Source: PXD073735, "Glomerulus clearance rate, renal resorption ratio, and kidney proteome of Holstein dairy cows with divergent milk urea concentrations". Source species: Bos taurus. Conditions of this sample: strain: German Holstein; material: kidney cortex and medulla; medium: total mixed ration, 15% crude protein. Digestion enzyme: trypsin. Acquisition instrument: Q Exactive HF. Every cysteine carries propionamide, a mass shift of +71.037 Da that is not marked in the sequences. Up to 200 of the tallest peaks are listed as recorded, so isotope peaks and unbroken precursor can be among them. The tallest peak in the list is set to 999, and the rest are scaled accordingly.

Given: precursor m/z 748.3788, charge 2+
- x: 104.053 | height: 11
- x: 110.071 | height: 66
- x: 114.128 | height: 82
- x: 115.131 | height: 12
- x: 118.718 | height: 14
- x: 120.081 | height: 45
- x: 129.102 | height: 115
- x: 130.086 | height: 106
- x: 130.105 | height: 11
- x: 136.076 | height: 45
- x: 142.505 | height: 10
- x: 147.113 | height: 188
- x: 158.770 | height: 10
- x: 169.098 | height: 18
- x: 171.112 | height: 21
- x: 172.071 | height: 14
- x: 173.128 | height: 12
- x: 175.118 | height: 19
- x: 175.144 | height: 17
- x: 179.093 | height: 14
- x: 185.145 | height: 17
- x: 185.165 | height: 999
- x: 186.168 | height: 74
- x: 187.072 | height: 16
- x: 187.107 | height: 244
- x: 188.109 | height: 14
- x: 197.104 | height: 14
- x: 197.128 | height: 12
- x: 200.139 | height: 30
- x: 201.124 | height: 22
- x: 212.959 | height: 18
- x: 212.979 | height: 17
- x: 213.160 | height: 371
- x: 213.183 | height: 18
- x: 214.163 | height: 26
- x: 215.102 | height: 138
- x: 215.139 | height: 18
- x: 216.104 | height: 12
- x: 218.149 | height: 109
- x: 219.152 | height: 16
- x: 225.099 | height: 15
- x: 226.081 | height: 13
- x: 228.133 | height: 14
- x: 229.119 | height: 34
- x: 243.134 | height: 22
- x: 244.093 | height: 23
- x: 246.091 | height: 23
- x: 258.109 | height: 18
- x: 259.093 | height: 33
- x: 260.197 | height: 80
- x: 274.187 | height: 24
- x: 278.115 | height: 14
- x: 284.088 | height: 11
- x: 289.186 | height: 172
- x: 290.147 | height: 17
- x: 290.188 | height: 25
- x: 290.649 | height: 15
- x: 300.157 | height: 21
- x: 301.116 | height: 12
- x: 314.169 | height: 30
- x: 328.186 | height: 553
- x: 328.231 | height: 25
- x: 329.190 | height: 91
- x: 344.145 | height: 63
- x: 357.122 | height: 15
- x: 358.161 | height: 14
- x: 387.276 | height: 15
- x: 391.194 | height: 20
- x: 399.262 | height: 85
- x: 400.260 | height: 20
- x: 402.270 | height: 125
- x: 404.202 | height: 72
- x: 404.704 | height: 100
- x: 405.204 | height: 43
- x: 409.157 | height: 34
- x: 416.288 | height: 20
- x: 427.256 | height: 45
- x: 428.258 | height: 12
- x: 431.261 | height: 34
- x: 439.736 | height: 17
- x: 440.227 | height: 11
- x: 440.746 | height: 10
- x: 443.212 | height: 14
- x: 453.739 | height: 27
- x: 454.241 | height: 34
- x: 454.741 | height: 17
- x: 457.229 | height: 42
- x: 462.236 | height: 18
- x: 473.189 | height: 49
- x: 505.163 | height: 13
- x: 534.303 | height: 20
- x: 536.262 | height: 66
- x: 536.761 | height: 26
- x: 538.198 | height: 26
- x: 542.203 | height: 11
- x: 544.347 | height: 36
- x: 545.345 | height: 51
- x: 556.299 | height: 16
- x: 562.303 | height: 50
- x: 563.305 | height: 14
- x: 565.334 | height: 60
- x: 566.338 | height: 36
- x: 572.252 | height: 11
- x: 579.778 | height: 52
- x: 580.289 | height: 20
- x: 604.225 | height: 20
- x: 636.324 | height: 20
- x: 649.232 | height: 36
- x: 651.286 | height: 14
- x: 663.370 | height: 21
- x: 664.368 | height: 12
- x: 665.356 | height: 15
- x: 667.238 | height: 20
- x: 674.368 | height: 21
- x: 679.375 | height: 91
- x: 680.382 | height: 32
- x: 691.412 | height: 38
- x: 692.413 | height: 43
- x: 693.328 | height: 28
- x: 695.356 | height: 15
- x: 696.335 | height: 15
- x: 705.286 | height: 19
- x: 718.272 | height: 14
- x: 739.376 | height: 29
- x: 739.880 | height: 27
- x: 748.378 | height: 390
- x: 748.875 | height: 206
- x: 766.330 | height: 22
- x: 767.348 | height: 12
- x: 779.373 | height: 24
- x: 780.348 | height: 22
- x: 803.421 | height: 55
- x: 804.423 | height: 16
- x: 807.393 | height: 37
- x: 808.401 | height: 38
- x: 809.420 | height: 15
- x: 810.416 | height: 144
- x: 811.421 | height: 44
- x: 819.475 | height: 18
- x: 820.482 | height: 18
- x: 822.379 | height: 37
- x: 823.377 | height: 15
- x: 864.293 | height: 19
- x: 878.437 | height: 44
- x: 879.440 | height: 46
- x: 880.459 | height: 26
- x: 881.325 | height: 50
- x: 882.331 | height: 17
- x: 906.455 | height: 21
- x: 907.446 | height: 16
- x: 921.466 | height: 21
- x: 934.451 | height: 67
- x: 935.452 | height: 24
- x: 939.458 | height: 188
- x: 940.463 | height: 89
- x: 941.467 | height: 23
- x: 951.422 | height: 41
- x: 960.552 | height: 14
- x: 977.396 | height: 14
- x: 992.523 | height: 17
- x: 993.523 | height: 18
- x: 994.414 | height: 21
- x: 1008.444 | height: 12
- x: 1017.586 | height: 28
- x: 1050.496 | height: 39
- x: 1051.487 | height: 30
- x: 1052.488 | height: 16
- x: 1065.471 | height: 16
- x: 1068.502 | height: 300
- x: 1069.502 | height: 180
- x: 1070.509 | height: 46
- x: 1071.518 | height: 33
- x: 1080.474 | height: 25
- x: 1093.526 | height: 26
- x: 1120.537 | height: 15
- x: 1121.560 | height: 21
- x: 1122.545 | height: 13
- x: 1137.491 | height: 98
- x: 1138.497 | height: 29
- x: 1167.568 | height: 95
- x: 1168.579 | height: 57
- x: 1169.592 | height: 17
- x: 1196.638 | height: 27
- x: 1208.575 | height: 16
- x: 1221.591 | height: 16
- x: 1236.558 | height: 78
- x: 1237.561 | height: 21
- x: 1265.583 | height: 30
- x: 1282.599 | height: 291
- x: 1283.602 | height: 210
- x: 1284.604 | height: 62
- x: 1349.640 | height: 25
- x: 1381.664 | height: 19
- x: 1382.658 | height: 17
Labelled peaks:
104.053  immonium M
110.071  immonium H
129.102  y1-H2O
130.086  y1-NH3
130.105  y1-H2O M+1
147.113  y1
197.128  a2
260.197  y2
399.262  y4-NH3
416.288  y4
534.303  a5
536.262  y9++
536.761  y9++ M+1
562.303  b5
563.305  b5 M+1
579.778  y10++
636.324  y11++
674.368  y6
693.328  b6
739.376  parent-H2O++
739.880  parent-H2O++ M+1
748.378  parent++
748.875  parent++ M+1
803.421  y7
804.423  y7 M+1
822.379  b7
823.377  b7 M+1
934.451  y8
935.452  y8 M+1
951.422  b8
1080.474  b9
1137.491  b10
1138.497  b10 M+1
1236.558  b11
1237.561  b11 M+1
1349.640  b12
Rank 1: (pyro)-QLLSHMEEEGVIK - very strong
Mods: cyclisation to pyroglutamate on the N-terminus
Calculated mass: 1494.7388 Da
Error: +2.8 ppm
Share of listed intensity explained: 22%
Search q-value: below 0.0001
From protein: Phosphoenolpyruvate carboxykinase, cytosolic [GTP] (PCK1, Q8HYZ4)
Location: 55-67
Looks chimeric with: LVDVEEMNYLAAK, 2+, precursor 747.88. Ions: b2 213.160, y2 218.149, y3 289.186, b3 328.186, y4 402.270, b4 427.256, b5 556.299, y5 565.334, y6 679.375, y7 810.416, y8 939.458, y9 1068.502, y10 1167.568, y11 1282.599, y12 1381.664